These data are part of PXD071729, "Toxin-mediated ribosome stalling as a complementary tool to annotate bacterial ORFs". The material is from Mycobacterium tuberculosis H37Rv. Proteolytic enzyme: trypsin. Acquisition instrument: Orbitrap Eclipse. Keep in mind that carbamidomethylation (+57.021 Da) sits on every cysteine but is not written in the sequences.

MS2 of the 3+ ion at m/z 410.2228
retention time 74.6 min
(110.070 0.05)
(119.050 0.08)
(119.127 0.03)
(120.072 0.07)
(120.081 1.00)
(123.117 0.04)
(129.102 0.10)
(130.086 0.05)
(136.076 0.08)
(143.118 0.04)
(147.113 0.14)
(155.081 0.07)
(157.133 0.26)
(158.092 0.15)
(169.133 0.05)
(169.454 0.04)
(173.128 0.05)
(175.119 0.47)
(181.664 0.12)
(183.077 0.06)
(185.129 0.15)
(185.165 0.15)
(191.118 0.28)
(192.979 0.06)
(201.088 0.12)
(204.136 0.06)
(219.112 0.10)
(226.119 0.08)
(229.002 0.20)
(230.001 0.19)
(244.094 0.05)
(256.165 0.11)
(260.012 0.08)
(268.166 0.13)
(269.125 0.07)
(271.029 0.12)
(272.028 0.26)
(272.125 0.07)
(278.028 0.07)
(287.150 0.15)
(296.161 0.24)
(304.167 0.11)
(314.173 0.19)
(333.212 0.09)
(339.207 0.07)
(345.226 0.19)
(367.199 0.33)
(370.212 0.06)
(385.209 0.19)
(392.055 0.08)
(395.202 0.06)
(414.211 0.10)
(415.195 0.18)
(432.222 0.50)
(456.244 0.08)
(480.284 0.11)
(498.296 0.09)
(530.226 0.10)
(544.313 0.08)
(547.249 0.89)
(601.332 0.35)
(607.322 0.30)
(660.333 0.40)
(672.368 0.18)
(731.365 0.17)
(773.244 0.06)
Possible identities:
- EALALALDQER: confident
Chemical formula: C52H89N15O19
Theoretical neutral mass: 1227.6459 Da
Precursor error: +0.5 ppm
Share of listed intensity explained: 47%
Cleavages seen: 9 of 10
Protein: Bacterioferritin BfrB (bfrB, P9WNE5)
Position in protein: 90-100
Measured neutral mass: 1227.647 Da
Annotated peaks:
157.133 internal AL-CO
158.092 y1-NH3
175.119 y1
183.077 b2-H2O
185.129 internal AL
201.088 b2
244.094 internal DQ
256.165 internal ALA
296.161 b3-H2O
304.167 y2
314.173 b3
367.199 b4-H2O
385.209 b4
414.211 y3-H2O
415.195 y3-NH3
432.222 y3
480.284 b5-H2O
498.296 b5
530.226 y4-NH3
547.249 y4
660.333 y5
731.365 y6